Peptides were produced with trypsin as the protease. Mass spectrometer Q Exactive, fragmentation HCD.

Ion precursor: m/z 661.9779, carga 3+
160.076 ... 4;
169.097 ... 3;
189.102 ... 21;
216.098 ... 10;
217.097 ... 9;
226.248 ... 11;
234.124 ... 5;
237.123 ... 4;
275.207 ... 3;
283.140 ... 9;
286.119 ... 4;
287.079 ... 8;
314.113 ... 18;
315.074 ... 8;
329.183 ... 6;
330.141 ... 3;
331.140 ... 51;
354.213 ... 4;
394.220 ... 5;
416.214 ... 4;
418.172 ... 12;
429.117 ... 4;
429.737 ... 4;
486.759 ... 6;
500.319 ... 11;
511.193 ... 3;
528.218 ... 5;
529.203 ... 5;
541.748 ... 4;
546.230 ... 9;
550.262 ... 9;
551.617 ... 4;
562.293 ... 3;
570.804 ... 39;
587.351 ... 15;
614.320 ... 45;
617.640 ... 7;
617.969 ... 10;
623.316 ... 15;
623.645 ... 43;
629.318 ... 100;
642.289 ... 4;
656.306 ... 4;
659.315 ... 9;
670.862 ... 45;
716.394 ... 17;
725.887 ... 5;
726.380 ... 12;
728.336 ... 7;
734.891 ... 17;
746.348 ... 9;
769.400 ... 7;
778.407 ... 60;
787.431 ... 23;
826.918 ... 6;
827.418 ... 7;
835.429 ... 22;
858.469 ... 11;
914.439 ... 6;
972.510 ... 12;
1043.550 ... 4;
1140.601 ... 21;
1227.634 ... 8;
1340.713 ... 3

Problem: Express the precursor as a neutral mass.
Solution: 1982.912 Da, from (m/z − 1.00728) × 3.

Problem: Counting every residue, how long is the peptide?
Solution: Number of residues: 18.

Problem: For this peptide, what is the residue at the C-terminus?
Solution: Lysine [K].

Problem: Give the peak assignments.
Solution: 275.207 [y(2)], 500.319 [y(4)], 587.351 [y(5)], 716.394 [y(6)], 787.431 [y(7)], 394.220 [y(7)^2+], 858.469 [y(8)], 429.737 [y(8)^2+], 972.510 [y(9)], 486.759 [y(9)^2+], 1043.550 [y(10)], 1140.601 [y(11)], 570.804 [y(11)^2+], 1227.634 [y(12)], 614.320 [y(12)^2+], 1340.713 [y(13)], 670.862 [y(13)^2+], 734.891 [y(14)^2+], 778.407 [y(15)^2+], 835.429 [y(16)^2+], 315.074 [b(2)], 429.117 [b(3)], 562.293 [y(11)-NH3^2+], 725.887 [y(14)-H2O^2+], 726.380 [y(14)-NH3^2+], 769.400 [y(15)-H2O^2+], 826.918 [y(16)-NH3^2+], 217.097 [b(2)-H3PO4], 331.140 [b(3)-H3PO4], 418.172 [b(4)-H3PO4], 546.230 [b(5)-H3PO4], 659.315 [b(6)-H3PO4], 746.348 [b(7)-H3PO4], 914.439 [b(9)-H3PO4], 287.079 [a(2)], 629.318 [precursor-H3PO4^3+], 656.306 [precursor-NH3^3+], 169.097 [int. PA], 216.098 [int. SQ], 283.140 [int. PAN], 329.183 [int. SQL], 330.141 [int. NSQ], 354.213 [int. PQK], 416.214 [int. SQLS], 827.418 [y(16)-NH3^2+ iso1]

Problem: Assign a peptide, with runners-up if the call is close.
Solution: S(ph)FNSQLSPANAAESPQKK - high

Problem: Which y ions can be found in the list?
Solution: y2, y4, y5, y6, y7, y8, y9, y10, y11, y12, y13, y14, y15 and y16.